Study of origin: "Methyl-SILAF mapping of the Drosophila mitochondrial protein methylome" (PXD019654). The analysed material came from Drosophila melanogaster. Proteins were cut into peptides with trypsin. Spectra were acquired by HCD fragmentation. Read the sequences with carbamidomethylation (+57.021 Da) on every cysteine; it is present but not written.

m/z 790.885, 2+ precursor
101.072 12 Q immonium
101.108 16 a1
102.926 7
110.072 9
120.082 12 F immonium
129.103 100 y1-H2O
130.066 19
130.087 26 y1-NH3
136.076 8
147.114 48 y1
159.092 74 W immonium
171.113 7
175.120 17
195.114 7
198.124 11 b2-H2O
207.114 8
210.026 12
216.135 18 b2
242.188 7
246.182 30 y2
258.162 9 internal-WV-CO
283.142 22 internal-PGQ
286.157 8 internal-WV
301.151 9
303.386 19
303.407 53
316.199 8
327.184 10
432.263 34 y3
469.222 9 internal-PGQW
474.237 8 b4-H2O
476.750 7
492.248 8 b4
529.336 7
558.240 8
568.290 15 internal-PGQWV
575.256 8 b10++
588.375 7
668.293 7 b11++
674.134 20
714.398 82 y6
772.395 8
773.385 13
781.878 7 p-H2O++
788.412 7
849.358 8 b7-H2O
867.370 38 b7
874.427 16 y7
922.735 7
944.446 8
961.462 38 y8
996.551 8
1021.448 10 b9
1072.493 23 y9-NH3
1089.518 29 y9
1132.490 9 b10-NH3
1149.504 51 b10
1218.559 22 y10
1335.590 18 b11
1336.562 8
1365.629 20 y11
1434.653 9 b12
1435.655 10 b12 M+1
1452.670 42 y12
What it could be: {"KSFEQSCPGQWVK": "99%"}
Bond coverage: 11 of 12; Protein match: GH09380p1 (Dmel\CG42376, B7Z107); Location: 47-59; Species: Drosophila melanogaster; Precursor neutral mass: 1579.755 Da; Order not shown by the fragments: P8-G9